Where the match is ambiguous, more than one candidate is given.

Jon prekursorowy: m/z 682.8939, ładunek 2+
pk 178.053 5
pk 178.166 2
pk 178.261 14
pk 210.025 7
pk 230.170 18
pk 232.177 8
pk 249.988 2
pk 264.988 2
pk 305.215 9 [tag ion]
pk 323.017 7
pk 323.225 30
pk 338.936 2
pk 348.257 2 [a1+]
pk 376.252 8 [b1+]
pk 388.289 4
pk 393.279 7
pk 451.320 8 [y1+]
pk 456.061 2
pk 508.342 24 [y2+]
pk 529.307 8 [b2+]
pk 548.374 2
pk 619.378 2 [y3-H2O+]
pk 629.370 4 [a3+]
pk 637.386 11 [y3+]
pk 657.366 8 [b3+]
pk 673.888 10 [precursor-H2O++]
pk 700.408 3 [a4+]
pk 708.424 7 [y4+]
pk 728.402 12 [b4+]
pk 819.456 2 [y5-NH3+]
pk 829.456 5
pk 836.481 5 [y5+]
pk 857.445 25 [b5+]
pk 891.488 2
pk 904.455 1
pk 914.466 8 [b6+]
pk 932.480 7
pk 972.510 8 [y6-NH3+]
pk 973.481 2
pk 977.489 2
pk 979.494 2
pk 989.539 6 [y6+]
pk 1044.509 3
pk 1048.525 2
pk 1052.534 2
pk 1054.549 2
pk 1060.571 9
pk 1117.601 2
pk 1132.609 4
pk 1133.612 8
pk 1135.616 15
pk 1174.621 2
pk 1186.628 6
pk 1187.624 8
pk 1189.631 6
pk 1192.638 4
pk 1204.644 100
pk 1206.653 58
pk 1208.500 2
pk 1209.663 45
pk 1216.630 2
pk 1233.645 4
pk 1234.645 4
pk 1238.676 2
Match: (tmtpro)-AH(ox)QAEGK(tmtpro) (0.90)
Elemental formula: C46[13C]14H99N13[15N]4O18; Calculated monoisotopic mass: 1363.7705 Da; Precursor mass error: +2.0 ppm; Matched intensity: 29%; Cleavages seen: 6 of 6; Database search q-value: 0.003; From protein: Peroxiredoxin-5, mitochondrial (Prdx5, P99029); Residues: 136-142; Residues the ladder does not order: none

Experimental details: Organism of origin: Mus musculus. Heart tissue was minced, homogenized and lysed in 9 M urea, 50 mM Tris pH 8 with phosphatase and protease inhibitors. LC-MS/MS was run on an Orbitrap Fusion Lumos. The sample: material: heart. Proteolysis: trypsin. Note that the data were acquired on Orbitrap Fusion Lumos with HCD fragmentation.